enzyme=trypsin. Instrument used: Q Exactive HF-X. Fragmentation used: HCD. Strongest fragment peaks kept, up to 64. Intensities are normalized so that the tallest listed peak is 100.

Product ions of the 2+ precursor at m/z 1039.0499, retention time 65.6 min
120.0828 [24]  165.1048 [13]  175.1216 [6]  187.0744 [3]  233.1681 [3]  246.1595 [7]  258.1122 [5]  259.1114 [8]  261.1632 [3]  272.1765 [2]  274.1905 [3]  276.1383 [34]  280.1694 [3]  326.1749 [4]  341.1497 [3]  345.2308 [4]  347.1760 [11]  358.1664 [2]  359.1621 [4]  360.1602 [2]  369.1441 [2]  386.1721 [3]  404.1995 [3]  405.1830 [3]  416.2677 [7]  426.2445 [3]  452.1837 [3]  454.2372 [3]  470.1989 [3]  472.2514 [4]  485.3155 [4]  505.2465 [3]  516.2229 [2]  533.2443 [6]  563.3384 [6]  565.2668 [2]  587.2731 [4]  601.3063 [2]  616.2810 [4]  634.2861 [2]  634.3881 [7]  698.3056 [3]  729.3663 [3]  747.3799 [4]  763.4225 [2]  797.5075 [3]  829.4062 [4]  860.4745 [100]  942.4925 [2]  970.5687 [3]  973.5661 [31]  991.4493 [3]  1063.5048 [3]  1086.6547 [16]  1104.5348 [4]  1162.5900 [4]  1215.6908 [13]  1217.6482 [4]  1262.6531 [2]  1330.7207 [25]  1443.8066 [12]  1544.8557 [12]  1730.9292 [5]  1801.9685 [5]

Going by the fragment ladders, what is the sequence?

The precursor appears at m/z 1039.0499 with charge 2+; its neutral mass is 2076.085 Da.

y ions in order from the C-terminus, measured from water plus a proton (19.018):
y1 175.1216: +156.1038 = R
y2 246.1595: +71.0379 = A
y3 345.2308: +99.0713 = V
y4 416.2677: +71.0369 = A
y5 563.3384: +147.0707 = F
y7 763.4225: +200.0841 = a gap, perhaps A + E
y8 860.4745: +97.0520 = P
y9 973.5661: +113.0916 = L/I
y10 1086.6547: +113.0886 = L/I
y11 1215.6908: +129.0361 = E
y12 1330.7207: +115.0299 = D
y13 1443.8066: +113.0859 = L/I
y14 1544.8557: +101.0491 = T
y? 1730.9292: +186.0735 = a gap, perhaps W, or A + D, or E + G
y? 1801.9685: +71.0393 = A
Intact peptide (MH+) less the final y ion: 275.12 = a gap, perhaps F + Q, or K + M(+15.99)

b ions: N-terminus first, starting mass one proton (1.007):
b2 276.1383: +275.1310 = a gap, perhaps F + Q, or K + M(+15.99)
b3 347.1760: +71.0377 = A
b4 404.1995: +57.0235 = G
b5 533.2443: +129.0448 = E
b6 634.2861: +101.0418 = T
b7 747.3799: +113.0938 = L/I
b9 991.4493: +244.0694 = a gap, perhaps D + E, or M(+15.99) + P
b10 1104.5348: +113.0855 = L/I

These steps get as far as [gap 275.1310]AGETLDELLP[gap 200.0841]FAVAR, leaving the gaps open. Leu and Ile weigh the same, so both are written L.

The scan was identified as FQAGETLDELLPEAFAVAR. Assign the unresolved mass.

FQ accounts for the 275.1310 gap (calc. 275.127).
EA accounts for the 200.0841 gap (calc. 200.080).
Its calculated mass is 2076.053 Da, and the precursor gives 2076.085.

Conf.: very strong, 99%
Marked peaks:
  175.1216 y1
  246.1595 y2
  345.2308 y3
  416.2677 y4
  563.3384 y5
  763.4225 y7
  860.4745 y8
  973.5661 y9
  1086.6547 y10
  1215.6908 y11
  1330.7207 y12
  1443.8066 y13
  1544.8557 y14
  1730.9292 y16
  1801.9685 y17
  276.1383 b2
  347.1760 b3
  404.1995 b4
  533.2443 b5
  634.2861 b6
  747.3799 b7
  991.4493 b9
  1104.5348 b10
  259.1114 b2-17
  516.2229 b5-17
  616.2810 b6-18
  729.3663 b7-18
  505.2465 a5
  187.0744 GE internal
  258.1122 AGE internal
  358.1664 LDE internal
  359.1621 AGET internal
  386.1721 QAGE internal
  120.0828 imm F